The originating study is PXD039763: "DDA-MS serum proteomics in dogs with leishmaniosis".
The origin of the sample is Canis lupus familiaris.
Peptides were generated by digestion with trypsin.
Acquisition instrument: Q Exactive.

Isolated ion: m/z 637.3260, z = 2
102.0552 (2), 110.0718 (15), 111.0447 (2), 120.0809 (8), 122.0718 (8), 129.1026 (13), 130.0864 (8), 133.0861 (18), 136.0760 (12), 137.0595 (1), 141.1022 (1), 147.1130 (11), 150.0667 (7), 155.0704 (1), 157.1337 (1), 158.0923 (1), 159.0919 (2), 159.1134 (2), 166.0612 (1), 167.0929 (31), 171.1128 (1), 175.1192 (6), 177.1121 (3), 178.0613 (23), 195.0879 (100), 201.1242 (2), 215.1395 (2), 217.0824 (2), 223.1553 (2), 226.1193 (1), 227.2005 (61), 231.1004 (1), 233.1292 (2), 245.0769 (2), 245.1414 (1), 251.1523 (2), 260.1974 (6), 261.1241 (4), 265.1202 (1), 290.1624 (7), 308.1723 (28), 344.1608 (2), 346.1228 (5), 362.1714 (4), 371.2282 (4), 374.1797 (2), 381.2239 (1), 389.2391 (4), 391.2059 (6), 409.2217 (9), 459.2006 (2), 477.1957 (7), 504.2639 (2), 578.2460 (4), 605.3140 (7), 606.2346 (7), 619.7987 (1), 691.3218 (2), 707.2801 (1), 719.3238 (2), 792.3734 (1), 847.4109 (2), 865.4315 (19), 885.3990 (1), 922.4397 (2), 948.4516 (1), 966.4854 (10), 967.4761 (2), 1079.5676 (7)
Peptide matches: {"GHLTPYTDELK": "firm"}
Calculated monoisotopic mass: 1272.6350 Da
Mass error: +1.9 ppm
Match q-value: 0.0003
Measured neutral mass: 1272.637 Da
Ion assignments: 102.0552 is imm(E) | 110.0718 is imm(H) | 129.1026 is y1-H2O | 130.0864 is y1-NH3 | 136.0760 is imm(Y) | 147.1130 is y1 | 167.0929 is a2 | 195.0879 is b2 | 215.1395 is LT internal | 217.0824 is TD internal | 223.1553 is HL-CO internal | 233.1292 is PY-CO internal | 245.0769 is DE internal | 251.1523 is HL internal | 260.1974 is y2 | 261.1241 is PY internal | 265.1202 is YT internal | 290.1624 is b3-H2O | 308.1723 is b3 | 344.1608 is TPY-H2O internal | 346.1228 is TDE internal | 362.1714 is TPY internal | 371.2282 is y3-H2O | 381.2239 is a4 | 389.2391 is y3 | 391.2059 is b4-H2O | 409.2217 is b4 | 477.1957 is PYTD internal | 504.2639 is y4 | 605.3140 is y5 | 719.3238 is PYTDEL internal | 847.4109 is y7-H2O | 865.4315 is y7 | 966.4854 is y8 | 1079.5676 is y9